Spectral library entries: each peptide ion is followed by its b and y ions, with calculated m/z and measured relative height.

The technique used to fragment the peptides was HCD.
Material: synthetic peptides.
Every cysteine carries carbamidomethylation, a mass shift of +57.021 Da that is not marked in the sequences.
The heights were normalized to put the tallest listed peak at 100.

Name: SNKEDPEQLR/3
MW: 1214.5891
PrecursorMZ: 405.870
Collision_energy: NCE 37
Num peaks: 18
144.61 1 y2++
175.12 73 y1
202.08 11 b2
230.11 1 b4++
287.63 5 b5++
288.20 40 y2
321.68 10 y5++
330.18 7 b3
336.15 2 b6++
416.26 100 y3
459.22 16 b4
507.76 1 y8++
545.30 47 y4
574.25 40 b5
642.36 62 y5
671.30 3 b6
757.38 5 y6
886.43 5 y7

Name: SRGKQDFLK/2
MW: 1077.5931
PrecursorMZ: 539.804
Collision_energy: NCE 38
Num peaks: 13
147.11 86 y1
244.14 7 b2
260.20 28 y2
336.67 26 b6++
407.27 10 y3
410.21 20 b7++
429.26 9 b4
522.29 6 y4
557.32 12 b5
672.34 100 b6
819.41 33 b7
835.47 6 y7
932.49 14 b8

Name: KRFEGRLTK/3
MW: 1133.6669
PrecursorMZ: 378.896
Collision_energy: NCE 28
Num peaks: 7
147.11 26 y1
287.69 56 y5++
387.72 20 b6++
494.79 49 b8++
503.79 100 y8++
561.31 16 b4
574.37 9 y5

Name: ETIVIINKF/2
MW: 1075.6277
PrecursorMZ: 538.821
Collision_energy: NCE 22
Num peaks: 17
166.09 38 y1
231.10 19 b2
294.18 9 y2
344.18 19 b3
367.23 7 y6++
408.22 32 y3
423.78 7 y7++
443.25 19 b4
456.28 5 b8++
521.31 76 y4
556.33 11 b5
634.39 100 y5
669.42 5 b6
733.46 62 y6
783.46 2 b7
846.54 24 y7
911.56 8 b8

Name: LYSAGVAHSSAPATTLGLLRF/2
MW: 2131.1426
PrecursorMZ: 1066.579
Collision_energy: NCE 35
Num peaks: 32
277.15 25 b2
322.19 9 y2
364.19 18 b3
435.27 5 y3
492.25 9 b5
548.36 5 y4
591.31 6 b6
605.38 15 y5
662.35 6 b7
718.46 12 y6
735.91 9 y14++
771.43 15 y15++
799.41 12 b8
819.51 11 y7
820.96 2 y16++
849.45 2 b18++
849.47 2 y17++
886.44 6 b9
920.56 11 y8
928.50 3 y19++
973.47 4 b10
991.59 6 y9
1010.04 2 y20++
1088.65 100 y10
1159.68 29 y11
1246.72 55 y12
1333.75 100 y13
1470.81 48 y14
1541.84 36 y15
1640.91 3 y16
1697.93 7 y17
1856.00 2 y19

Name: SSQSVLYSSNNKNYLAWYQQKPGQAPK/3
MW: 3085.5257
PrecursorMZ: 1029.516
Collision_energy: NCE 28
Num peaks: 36
244.17 47 y2
303.13 17 b3
315.20 16 y3
390.16 37 b4
489.23 22 b5
491.28 6 y9++
500.28 6 y5
572.81 13 y10++
597.34 100 y6
602.31 21 b6
665.85 21 y11++
701.37 19 y12++
705.34 7 b13++
725.43 29 y7
757.91 6 y13++
765.38 6 b7
786.87 7 b14++
853.49 23 y8
939.44 6 b9
960.51 9 y16++
981.55 28 y9
1053.48 6 b10
1074.55 13 y18++
1118.07 21 y19++
1144.61 63 y10
1161.58 65 y20++
1243.12 87 y21++
1299.66 88 y22++
1330.69 37 y11
1349.19 10 y23++
1392.71 25 y24++
1401.73 35 y12
1409.67 9 b13
1572.73 10 b14
1685.81 6 b15
1756.85 9 b16

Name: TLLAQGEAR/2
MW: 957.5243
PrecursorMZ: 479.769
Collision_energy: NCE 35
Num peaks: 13
175.12 26 y1
215.14 74 b2
246.16 17 y2
280.64 3 y5++
316.16 2 y6++
328.22 12 b3
375.20 2 y3
399.26 3 b4
432.22 26 y4
560.28 38 y5
631.32 89 y6
744.40 100 y7
857.48 3 y8

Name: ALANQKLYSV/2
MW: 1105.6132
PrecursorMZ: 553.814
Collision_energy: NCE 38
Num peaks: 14
118.09 35 y1
185.13 100 b2
205.12 64 y2
256.17 11 b3
368.18 4 y3
369.21 6 y6++
370.21 6 b4
498.27 12 b5
609.36 19 y5
626.36 7 b6
737.42 5 y6
739.45 19 b7
851.46 3 y7
922.50 5 y8

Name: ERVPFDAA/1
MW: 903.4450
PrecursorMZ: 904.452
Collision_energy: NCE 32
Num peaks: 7
286.15 16 b2
385.22 13 b3
520.24 28 y5
619.31 4 y6
744.37 100 b6
775.41 15 y7
815.40 7 b7

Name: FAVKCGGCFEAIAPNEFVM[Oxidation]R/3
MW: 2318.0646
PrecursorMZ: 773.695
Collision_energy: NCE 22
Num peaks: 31
175.12 3 y1
219.11 9 b2
318.18 6 b3
322.15 3 y2
421.22 2 y3
440.69 2 b8++
446.28 2 b4
454.72 63 y7++
490.24 36 y8++
514.23 3 b9++
546.78 4 y9++
578.75 27 b10++
582.30 2 y10++
614.27 83 b11++
663.33 2 b6
670.81 25 b12++
697.33 4 y5
706.33 19 b13++
811.38 5 y6
880.38 3 b8
908.43 100 y7
979.47 45 y8
1001.45 1 y17++
1027.45 1 b9
1092.55 11 y9
1156.49 4 b10
1163.59 5 y10
1227.53 15 b11
1292.63 1 y11
1340.61 6 b12
1411.65 10 b13